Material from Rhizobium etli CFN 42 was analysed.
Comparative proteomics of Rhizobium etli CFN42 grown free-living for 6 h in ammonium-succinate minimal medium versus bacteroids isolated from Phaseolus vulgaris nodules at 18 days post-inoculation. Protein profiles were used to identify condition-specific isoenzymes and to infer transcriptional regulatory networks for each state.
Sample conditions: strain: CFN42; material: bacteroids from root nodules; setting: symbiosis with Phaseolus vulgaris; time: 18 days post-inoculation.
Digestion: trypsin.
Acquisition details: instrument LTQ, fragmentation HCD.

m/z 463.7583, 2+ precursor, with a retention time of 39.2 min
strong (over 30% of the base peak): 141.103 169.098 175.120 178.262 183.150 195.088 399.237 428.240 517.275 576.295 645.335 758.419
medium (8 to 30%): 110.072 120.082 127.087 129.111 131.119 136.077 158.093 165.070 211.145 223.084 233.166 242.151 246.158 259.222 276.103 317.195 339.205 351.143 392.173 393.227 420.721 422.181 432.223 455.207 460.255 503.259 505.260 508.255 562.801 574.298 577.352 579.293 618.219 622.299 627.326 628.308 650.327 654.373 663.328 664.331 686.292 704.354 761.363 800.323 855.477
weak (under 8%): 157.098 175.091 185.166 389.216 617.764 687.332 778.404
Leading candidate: APIQGAVDR
Est. probability: 99%
Alternatives: nothing close
Species: Rhizobium etli
Fragment annotation:
175.120  y1 +R
389.216  y3 +VD
460.255  y4 +A
517.275  y5 +G
645.335  y6 +Q
758.419  y7 +I
855.477  y8 +P
428.240  y8 2+
169.098  b2 +AP
158.093  y1-NH3
627.326  y6-H2O
628.308  y6-NH3
141.103  a2
339.205  int PIQ